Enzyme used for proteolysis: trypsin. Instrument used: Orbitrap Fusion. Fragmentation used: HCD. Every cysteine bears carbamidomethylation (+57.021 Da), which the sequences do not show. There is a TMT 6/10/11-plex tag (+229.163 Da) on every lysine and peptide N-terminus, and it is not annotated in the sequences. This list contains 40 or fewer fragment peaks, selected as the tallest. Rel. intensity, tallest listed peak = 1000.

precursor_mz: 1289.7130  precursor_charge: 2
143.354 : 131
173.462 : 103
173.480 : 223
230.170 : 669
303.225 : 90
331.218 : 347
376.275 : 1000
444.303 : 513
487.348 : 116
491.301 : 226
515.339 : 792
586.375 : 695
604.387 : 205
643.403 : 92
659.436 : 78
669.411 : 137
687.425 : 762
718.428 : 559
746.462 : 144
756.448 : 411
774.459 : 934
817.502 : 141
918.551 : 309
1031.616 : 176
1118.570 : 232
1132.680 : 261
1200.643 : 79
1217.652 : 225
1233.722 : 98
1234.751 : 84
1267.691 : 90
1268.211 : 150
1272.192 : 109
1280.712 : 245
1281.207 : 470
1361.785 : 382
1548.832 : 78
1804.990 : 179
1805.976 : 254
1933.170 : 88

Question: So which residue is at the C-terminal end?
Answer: Lysine (K)

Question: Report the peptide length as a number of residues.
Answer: The peptide has 21 residues.

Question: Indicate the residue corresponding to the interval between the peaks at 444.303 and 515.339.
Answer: The difference is 71.036, which corresponds to alanine (A), residue mass 71.037.

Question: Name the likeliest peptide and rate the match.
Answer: TLAATSPCSVAGTTLTVNLDK 99%

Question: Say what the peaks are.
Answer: {"376.275": "y(1)", "491.301": "y(2)", "604.387": "y(3)", "718.428": "y(4)", "817.502": "y(5)", "918.551": "y(6)", "1031.616": "y(7)", "1132.680": "y(8)", "1233.722": "y(9)", "1361.785": "y(11)", "1804.990": "y(15)", "331.218": "b(1)", "444.303": "b(2)", "515.339": "b(3)", "586.375": "b(4)", "687.425": "b(5)", "774.459": "b(6)", "1118.570": "b(9)", "1217.652": "b(10)", "669.411": "b(5)-H2O", "756.448": "b(6)-H2O", "303.225": "a(1)", "487.348": "a(3)", "746.462": "a(6)", "1280.712": "prec-H2O^2+", "1281.207": "prec-NH3^2+", "230.170": "cleaved tag"}